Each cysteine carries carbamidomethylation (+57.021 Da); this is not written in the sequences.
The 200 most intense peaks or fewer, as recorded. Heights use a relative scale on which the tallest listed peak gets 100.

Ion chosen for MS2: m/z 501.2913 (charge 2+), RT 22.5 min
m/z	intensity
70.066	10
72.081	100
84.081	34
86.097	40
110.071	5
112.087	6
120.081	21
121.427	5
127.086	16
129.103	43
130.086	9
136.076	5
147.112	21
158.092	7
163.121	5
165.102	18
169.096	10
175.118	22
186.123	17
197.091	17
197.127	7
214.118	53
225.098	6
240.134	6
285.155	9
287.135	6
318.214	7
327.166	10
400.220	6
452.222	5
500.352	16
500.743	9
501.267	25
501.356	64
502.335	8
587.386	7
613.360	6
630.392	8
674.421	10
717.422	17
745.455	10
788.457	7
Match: VNASGAALK[Carbamyl]K
Assignment confidence: highly likely, 90%
Formula: C42H76N14O14
Calculated mass: 1000.5665 Da
Share of listed intensity explained: 55%
From protein: Fascin (DPMN_023724, A0A9D4LMM8)
Protein positions: 37-46
Precursor neutral mass: 1000.568 Da
Order not shown by the fragments: V1-N2, G5-L8
Ion assignments:
147.112 y1
318.214 y2
630.392 y6
717.422 y7
788.457 y8
214.118 b2
285.155 b3
129.103 y1-H2O
130.086 y1-NH3
613.360 y6-NH3
197.091 b2-NH3
186.123 a2
287.135 internal ASGA
72.081 V immonium
84.081 K-NH3 immonium
86.097 L/I immonium

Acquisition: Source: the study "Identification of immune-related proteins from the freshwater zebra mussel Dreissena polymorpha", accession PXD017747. This one is from Dreissena polymorpha. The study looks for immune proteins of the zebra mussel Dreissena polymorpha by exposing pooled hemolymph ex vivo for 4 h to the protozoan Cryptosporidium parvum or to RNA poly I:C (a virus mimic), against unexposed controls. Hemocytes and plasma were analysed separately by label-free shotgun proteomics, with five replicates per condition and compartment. Digestion was done with trypsin. Note that the instrument was Q Exactive HF.